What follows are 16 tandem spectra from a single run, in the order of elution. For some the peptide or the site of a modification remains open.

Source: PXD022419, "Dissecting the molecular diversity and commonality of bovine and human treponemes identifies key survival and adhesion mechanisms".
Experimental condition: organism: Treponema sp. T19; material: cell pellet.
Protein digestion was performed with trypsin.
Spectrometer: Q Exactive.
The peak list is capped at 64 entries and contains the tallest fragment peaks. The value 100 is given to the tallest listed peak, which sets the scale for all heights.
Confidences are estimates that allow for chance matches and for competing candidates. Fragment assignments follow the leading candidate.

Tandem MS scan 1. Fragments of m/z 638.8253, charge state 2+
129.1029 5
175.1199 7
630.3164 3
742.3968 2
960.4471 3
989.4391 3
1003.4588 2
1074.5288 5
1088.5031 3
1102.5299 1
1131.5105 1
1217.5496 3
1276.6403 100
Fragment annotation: 175.1199: y1 +R; 989.4391: b9; 1102.5299: b10 +I; 1003.4588: y9-NH3; 1131.5105: y10-NH3; 1074.5288: a10; 630.3164: precursor-NH3²⁺; 1276.6403: precursor
Sequence: KQAANENPNIR plus a sodium ion in place of a proton (+21.982 Da), site not determined 40%

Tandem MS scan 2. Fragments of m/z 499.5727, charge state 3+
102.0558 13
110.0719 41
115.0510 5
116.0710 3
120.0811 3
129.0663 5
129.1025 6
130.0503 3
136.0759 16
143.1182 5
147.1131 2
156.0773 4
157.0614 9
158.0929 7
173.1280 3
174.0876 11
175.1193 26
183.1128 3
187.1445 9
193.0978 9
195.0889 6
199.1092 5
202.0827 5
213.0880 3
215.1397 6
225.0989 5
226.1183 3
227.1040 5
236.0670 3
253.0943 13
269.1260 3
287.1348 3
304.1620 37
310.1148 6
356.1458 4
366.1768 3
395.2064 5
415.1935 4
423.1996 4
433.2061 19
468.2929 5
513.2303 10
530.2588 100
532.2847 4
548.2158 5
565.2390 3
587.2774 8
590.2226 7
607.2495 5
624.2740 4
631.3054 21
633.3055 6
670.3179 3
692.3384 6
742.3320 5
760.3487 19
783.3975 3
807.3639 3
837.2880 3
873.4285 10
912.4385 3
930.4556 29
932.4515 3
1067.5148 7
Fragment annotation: no assignments
Sequence: unidentified

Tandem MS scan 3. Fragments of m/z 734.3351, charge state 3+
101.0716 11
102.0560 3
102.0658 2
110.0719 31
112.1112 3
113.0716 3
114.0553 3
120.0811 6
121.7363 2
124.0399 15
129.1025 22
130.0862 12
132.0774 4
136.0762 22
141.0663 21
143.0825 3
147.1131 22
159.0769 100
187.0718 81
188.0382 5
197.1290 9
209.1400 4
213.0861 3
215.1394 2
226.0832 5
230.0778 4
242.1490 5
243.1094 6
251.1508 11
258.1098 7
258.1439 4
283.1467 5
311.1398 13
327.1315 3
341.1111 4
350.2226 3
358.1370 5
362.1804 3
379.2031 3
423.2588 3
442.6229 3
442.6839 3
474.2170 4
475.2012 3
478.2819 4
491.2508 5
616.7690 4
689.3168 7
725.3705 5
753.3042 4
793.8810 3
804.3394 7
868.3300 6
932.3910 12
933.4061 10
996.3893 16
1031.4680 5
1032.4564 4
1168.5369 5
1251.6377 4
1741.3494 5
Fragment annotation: 147.1131: y1 +K; 491.2508: y4 +QSE; 753.3042: y6 +M(ox)D; 868.3300: y7 +N(deam); 996.3893: y9 +GA; 616.7690: y11²⁺ +HV; 793.8810: y14²⁺ +LQL; 187.0718: b2 +DA; 258.1098: b3 +A; 129.1025: y1-H2O; 130.0862: y1-NH3; 258.1439: y2-H2O; 474.2170: y4-NH3; 689.3168: y6-CH4SO; 804.3394: y7-CH4SO; 1031.4680: y10-CH4SO; 159.0769: a2; 143.0825: int. AA; 230.0778: int. DN; 242.1490: int. QL; 243.1094: int. NQ; 251.1508: int. LH; 350.2226: int. LHV; 358.1370: int. DNQ; 478.2819: int. QLHV; 101.0716: Q immonium; 102.0560: E immonium; 110.0719: H immonium
Sequence: DAADNQLQLHVGAN(deam)M(ox)DQSEK 90%

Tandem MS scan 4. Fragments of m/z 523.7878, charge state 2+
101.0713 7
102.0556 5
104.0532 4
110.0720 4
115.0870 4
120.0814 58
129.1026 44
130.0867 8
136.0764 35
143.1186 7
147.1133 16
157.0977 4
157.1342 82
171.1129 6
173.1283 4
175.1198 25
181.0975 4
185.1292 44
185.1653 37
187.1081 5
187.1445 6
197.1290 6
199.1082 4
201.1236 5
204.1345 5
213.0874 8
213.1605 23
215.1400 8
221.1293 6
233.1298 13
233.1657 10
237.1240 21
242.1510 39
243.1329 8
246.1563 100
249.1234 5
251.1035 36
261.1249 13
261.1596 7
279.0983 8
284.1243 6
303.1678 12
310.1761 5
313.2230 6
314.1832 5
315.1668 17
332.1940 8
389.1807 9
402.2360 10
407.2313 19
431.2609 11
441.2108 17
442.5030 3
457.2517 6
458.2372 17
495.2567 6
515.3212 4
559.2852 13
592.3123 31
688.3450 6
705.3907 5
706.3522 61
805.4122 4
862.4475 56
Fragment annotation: 175.1198: y1 +R; 246.1563: y2 +A; 458.2372: y4 +PN(deam); 559.2852: y5 +T; 706.3522: y6 +F; 862.4475: y8 +GV; 185.1292: b2 +AL; 242.1510: b3 +G; 441.2108: y4-NH3; 688.3450: y6-H2O; 157.1342: a2; 129.1026: int. GV-CO; 143.1186: int. LG-CO; 157.0977: int. GV; 171.1129: int. LG; 181.0975: int. TP-H2O; 199.1082: int. TP; 213.0874: int. PN(deam); 221.1293: int. FT-CO; 249.1234: int. FT; 284.1243: int. PN(deam)A; 120.0814: F immonium
Sequence: ALGVFTPN(deam)AR 98%

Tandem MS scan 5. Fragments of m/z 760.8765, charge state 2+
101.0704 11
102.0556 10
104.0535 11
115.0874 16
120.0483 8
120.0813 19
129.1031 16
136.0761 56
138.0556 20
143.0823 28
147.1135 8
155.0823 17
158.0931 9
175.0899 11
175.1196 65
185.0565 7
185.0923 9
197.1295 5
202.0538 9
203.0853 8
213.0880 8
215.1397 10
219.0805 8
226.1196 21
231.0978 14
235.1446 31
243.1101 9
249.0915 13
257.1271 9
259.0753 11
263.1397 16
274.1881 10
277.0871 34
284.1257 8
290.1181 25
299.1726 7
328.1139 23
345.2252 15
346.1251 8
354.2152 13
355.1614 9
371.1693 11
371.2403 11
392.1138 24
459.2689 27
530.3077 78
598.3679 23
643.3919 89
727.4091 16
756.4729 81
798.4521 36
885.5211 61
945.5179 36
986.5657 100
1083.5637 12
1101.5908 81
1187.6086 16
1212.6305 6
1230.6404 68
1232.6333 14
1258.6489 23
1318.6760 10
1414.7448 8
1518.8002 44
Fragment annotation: 175.1196: y1 +R; 274.1881: y2 +V; 345.2252: y3 +A; 459.2689: y4 +N; 530.3077: y5 +A; 643.3919: y6 +I; 756.4729: y7 +I; 885.5211: y8 +E; 986.5657: y9 +T; 1101.5908: y10 +D; 1230.6404: y11 +E; 143.0823: b2 +AA; 290.1181: b3 +M(ox); 158.0931: y1-NH3; 1212.6305: y11-H2O; 226.1196: b3-CH4SO; 355.1614: b4-CH4SO; 115.0874: a2; 213.0880: int. TE-H2O; 219.0805: int. AM(ox); 231.0978: int. TE; 249.0915: int. M(ox)E-CO; 257.1271: int. ANA; 259.0753: int. M(ox)E-H2O; 277.0871: int. M(ox)E; 299.1726: int. IAN; 328.1139: int. EDT-H2O; 346.1251: int. EDT; 392.1138: int. M(ox)ED; 102.0556: E immonium; 104.0535: M immonium
Sequence: AAM(ox)EDTEIIANAVR via the M+1 peak 99%

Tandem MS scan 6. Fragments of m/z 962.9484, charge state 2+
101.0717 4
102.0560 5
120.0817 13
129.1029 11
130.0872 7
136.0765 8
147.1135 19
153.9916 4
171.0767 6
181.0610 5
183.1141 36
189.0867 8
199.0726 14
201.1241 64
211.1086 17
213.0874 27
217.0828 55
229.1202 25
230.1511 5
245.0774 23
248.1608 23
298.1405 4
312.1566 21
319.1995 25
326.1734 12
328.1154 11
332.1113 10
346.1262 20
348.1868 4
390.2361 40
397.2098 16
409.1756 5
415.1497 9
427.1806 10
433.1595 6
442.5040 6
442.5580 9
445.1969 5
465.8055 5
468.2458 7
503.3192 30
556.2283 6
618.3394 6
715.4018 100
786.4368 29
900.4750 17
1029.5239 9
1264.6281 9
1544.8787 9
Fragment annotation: 147.1135: y1 +K; 217.0828: b2 +TD; 332.1113: b3 +D; 445.1969: b4 +I; 1029.5239: b9; 129.1029: y1-H2O; 130.0872: y1-NH3; 199.0726: b2-H2O; 427.1806: b4-H2O; 189.0867: a2; 101.0717: Q immonium; 102.0560: E immonium; 120.0817: F immonium
Sequence: TDDIPLIFNC(cam)TEDDQK via the M+1 peak 55%

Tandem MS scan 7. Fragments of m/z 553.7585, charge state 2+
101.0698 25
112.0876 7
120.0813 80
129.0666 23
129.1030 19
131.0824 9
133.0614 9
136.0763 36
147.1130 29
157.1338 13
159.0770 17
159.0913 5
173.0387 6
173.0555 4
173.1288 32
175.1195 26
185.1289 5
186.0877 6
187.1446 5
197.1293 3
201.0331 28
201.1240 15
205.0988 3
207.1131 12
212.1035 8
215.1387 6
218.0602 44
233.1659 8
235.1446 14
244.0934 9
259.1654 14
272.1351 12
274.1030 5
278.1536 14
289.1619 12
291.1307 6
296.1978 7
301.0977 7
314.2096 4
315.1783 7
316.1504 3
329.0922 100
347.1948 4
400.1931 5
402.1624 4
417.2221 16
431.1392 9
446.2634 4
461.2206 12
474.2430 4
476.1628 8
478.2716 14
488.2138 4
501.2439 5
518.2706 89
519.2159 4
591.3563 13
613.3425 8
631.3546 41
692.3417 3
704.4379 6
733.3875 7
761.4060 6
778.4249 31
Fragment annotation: 175.1195: y1 +R; 289.1619: y2 +N; 417.2221: y3 +Q; 518.2706: y4 +T; 631.3546: y5 +L; 778.4249: y6 +F; 201.0331: b2 +C(pyrocam)G; 329.0922: b3 +Q; 476.1628: b4 +F; 272.1351: y2-NH3; 400.1931: y3-NH3; 501.2439: y4-NH3; 613.3425: y5-H2O; 173.0387: a2; 301.0977: a3; 186.0877: int. GQ; 187.1446: int. LT-CO; 197.1293: int. LT-H2O; 215.1387: int. LT; 101.0698: Q immonium; 112.0876: R-NH3 immonium; 120.0813: F immonium
Sequence: C(pyrocam)GQFLTQNR 75%

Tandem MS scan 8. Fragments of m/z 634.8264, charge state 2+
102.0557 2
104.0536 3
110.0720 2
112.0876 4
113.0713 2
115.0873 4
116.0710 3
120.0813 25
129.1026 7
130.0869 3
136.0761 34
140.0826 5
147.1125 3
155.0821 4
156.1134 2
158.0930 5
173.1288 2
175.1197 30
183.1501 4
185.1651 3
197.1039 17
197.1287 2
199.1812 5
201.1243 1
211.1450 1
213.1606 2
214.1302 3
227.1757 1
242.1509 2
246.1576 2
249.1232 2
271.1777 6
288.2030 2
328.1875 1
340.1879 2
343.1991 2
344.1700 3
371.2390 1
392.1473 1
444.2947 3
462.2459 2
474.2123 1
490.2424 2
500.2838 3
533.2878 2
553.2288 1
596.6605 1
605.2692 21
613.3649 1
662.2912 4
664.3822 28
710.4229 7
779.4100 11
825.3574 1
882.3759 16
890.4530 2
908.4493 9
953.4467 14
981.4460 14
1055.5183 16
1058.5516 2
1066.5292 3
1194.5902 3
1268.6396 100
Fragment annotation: no assignments
Sequence: none found

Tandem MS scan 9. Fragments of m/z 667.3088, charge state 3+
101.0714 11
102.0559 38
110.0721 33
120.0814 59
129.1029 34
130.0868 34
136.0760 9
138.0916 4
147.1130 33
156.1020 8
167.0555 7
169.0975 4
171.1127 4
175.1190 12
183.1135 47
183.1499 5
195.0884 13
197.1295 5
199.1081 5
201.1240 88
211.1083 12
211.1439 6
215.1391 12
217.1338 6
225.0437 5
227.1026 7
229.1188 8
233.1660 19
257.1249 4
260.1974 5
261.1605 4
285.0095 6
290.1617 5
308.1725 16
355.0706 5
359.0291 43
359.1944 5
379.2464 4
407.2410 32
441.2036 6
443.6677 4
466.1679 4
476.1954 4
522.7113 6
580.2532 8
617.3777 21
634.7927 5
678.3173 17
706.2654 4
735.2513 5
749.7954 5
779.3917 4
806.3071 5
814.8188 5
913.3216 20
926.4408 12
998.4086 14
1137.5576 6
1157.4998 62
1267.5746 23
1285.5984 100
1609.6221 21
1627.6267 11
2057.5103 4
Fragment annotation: no assignments
Sequence: no confident match

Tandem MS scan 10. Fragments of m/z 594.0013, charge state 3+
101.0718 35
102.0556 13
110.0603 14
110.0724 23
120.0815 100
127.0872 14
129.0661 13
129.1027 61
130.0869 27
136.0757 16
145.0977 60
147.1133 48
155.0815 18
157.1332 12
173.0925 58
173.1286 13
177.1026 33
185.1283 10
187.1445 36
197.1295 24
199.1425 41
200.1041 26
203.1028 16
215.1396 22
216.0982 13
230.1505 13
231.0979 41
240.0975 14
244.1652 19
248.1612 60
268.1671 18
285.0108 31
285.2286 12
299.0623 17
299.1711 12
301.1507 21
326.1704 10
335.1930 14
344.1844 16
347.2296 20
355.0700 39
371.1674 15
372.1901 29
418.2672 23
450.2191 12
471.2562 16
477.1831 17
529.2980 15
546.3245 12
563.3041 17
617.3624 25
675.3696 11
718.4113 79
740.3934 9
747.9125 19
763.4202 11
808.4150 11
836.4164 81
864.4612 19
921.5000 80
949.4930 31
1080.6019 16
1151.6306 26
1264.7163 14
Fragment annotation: no assignments
Sequence: no peptide assigned

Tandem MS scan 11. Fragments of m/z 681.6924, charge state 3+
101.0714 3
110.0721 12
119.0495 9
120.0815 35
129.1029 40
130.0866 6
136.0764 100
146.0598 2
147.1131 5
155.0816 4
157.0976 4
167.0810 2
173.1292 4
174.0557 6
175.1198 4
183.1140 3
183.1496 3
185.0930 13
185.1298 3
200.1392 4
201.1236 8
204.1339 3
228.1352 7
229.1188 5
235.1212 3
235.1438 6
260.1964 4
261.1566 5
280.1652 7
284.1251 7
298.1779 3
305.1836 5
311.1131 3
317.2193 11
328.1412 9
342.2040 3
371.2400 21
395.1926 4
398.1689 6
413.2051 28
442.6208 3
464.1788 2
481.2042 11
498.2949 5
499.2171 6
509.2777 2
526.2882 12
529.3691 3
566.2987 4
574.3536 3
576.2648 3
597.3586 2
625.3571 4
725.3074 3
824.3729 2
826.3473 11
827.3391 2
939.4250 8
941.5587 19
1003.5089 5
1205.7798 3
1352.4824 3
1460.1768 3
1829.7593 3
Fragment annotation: 260.1964: y2 +KI; 317.2193: y3 +G; 529.3691: y5 +LV; 941.5587: y9; 328.1412: b2 +W(kyn)H; 725.3074: b6; 826.3473: b7 +T; 939.4250: b8 +L; 280.1652: int. PSI-H2O; 284.1251: int. PGE; 298.1779: int. PSI; 342.2040: int. IDL; 398.1689: int. PGEN; 413.2051: int. PSID; 499.2171: int. PGENT; 526.2882: int. PSIDL; 625.3571: int. PSIDLV; 110.0721: H immonium; 136.0764: Y immonium
Sequence: W(kyn)HPGENTLYPSIDLVGKI 40%

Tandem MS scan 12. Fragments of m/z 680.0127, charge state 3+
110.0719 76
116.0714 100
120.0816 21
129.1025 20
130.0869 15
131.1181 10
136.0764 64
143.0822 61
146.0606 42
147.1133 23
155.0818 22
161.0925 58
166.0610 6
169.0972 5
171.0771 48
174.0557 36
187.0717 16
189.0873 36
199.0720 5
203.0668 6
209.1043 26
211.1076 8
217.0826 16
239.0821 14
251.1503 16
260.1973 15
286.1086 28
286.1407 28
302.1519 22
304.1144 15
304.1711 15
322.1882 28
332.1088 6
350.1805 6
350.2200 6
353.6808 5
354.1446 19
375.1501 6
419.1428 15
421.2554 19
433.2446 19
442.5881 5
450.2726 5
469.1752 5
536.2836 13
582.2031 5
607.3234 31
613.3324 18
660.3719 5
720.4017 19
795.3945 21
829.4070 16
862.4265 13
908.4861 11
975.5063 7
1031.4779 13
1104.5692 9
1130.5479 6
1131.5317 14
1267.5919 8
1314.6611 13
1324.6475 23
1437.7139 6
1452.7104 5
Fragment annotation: 147.1133: y1 +K; 260.1973: y2 +I; 450.2726: y3 +W(kyn); 613.3324: y4 +Y; 829.4070: y6 +TD; 1031.4779: y8 +SD; 1130.5479: y9 +V; 1314.6611: y11 +AL; 189.0873: b2 +ST; 304.1144: b3 +D; 375.1501: b4 +A; 795.3945: b8; 908.4861: b9 +L; 129.1025: y1-H2O; 130.0869: y1-NH3; 433.2446: y3-NH3; 171.0771: b2-H2O; 353.6808: b7-H2O²⁺; 161.0925: a2; 187.0717: int. DA; 199.0720: int. TD-H2O; 203.0668: int. SD; 209.1043: int. HA; 217.0826: int. TD; 251.1503: int. IH; 286.1407: int. DAV; 322.1882: int. IHA; 332.1088: int. DTD; 350.2200: int. VIH; 354.1446: int. YW(kyn); 419.1428: int. SDTD; 421.2554: int. AVIH; 469.1752: int. DYW(kyn); 110.0719: H immonium; 136.0764: Y immonium
Sequence: STDAVIHALVSDTDYW(kyn)IK 90%

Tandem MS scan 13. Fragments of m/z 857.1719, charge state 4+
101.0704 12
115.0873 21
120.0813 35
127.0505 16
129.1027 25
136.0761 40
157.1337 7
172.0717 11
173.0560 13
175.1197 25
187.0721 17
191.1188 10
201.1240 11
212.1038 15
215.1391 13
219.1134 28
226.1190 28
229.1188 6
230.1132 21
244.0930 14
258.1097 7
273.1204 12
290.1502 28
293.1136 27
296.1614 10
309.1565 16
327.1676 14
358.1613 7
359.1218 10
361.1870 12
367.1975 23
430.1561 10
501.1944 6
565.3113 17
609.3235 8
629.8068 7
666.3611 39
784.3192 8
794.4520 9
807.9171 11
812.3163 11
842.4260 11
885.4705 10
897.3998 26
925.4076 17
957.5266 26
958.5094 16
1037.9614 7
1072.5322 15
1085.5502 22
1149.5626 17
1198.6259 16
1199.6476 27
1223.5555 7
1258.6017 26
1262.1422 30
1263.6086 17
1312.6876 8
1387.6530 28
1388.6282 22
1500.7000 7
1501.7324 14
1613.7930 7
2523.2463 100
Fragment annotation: 175.1197: y1 +R; 565.3113: y5; 666.3611: y6 +T; 794.4520: y7 +K; 957.5266: y8 +Y; 1072.5322: y9 +D; 1258.6017: y11 +GE; 629.8068: y11²⁺; 1387.6530: y12 +E; 1613.7930: y14 +LL; 1149.5626: y20²⁺; 2523.2463: y22 +PQ; 1262.1422: y22²⁺; 173.0560: b2 +GD; 244.0930: b3 +A; 359.1218: b4 +D; 430.1561: b5 +A; 501.1944: b6 +A; 187.0721: int. DA; 191.1188: int. AF-CO; 212.1038: int. QT-H2O; 215.1391: int. TI; 219.1134: int. AF; 226.1190: int. PQ; 230.1132: int. QT; 258.1097: int. ADA; 290.1502: int. AAF; 309.1565: int. PQT-H2O; 327.1676: int. PQT; 361.1870: int. AAAF; 101.0704: Q immonium; 120.0813: F immonium; 136.0761: Y immonium
Sequence: GDADAAAFAIPQTIGVYELLEGEDYKTGAVYR with a sodium ion in place of a proton (+21.982 Da) (unlocalised) 90%

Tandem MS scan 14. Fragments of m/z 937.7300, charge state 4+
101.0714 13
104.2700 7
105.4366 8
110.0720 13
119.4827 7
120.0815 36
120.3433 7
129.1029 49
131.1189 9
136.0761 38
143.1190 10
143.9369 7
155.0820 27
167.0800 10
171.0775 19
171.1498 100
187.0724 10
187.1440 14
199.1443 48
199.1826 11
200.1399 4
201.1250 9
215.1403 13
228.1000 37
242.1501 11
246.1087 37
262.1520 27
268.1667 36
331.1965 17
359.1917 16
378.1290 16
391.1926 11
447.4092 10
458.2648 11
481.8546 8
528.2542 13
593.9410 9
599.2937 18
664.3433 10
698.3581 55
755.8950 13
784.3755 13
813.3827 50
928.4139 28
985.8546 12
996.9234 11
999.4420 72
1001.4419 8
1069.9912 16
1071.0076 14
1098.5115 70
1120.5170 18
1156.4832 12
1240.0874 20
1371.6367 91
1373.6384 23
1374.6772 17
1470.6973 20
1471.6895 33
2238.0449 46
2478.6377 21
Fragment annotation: 262.1520: y2 +SR; 391.1926: y3 +E; 528.2542: y4 +H; 599.2937: y5 +A; 698.3581: y6 +V; 813.3827: y7 +D; 928.4139: y8 +D; 999.4420: y9 +A; 1098.5115: y10 +V; 1371.6367: y12 +C(cam)I; 1470.6973: y13 +V; 1069.9912: y18²⁺; 2238.0449: y19 +V; 199.1443: b2 +VV; 171.1498: a2; 155.0820: int. PG; 187.0724: int. AD; 187.1440: int. IT-CO; 201.1250: int. VT; 215.1403: int. IT; 228.1000: int. TSG-H2O; 246.1087: int. TSG; 268.1667: int. PGL; 359.1917: int. TSGI; 378.1290: int. FDD; 110.0720: H immonium; 120.0815: F immonium; 136.0761: Y immonium; 1471.6895: y13 13C
Sequence: VVTSGIITDN(deam)PGLLKVFDDYKVC(cam)IVADDVAHESR via the M+1 peak 80%; or VVTSGIITDNPGLLKVFDDYKVC(cam)IVADDVAHESR via the M+2 peak 10%
The extra dalton could be deamidation or an isotope peak.

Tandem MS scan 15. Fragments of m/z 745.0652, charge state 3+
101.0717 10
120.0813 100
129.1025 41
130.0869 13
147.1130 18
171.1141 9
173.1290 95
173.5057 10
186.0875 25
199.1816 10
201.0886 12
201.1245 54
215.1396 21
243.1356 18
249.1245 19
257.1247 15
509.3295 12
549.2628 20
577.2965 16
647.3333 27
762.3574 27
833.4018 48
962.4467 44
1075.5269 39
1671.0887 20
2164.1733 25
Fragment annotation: 147.1130: y1 +K; 647.3333: y6; 762.3574: y7 +D; 833.4018: y8 +A; 962.4467: y9 +E; 1075.5269: y10 +I; 201.1245: b2 +SL; 577.2965: b5 +FTQ; 129.1025: y1-H2O; 130.0869: y1-NH3; 173.1290: a2; 171.1141: int. AV; 186.0875: int. AN; 201.0886: int. EA; 215.1396: int. IE-CO; 243.1356: int. IE; 249.1245: int. FT; 257.1247: int. ANA; 101.0717: Q immonium; 120.0813: F immonium
Sequence: SLFTQIIANAVIEADNESGLK 90%

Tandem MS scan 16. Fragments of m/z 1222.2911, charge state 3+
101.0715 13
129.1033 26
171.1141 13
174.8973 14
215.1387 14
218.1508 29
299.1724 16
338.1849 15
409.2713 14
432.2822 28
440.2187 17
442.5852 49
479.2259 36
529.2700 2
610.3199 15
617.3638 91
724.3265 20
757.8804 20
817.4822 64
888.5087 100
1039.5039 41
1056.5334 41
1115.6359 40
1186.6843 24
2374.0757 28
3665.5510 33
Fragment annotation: 218.1508: y2 +AK; 432.2822: y4 +TL; 617.3638: y6 +GQ; 817.4822: y8 +SI; 888.5087: y9 +A; 1115.6359: y11 +NI; 1186.6843: y12 +A; 1056.5334: b10; 129.1033: y1-H2O; 338.1849: b3-H2O; 440.2187: b4-NH3; 610.3199: b6-NH3; 1039.5039: b10-NH3; 101.0715: a1; 171.1141: int. GI; 215.1387: int. TL; 299.1724: int. VAQ
Sequence: QLNTGIETQAASVAQSSSSIEEM(ox)VANIASIGQTLAK via the M+1 peak 60%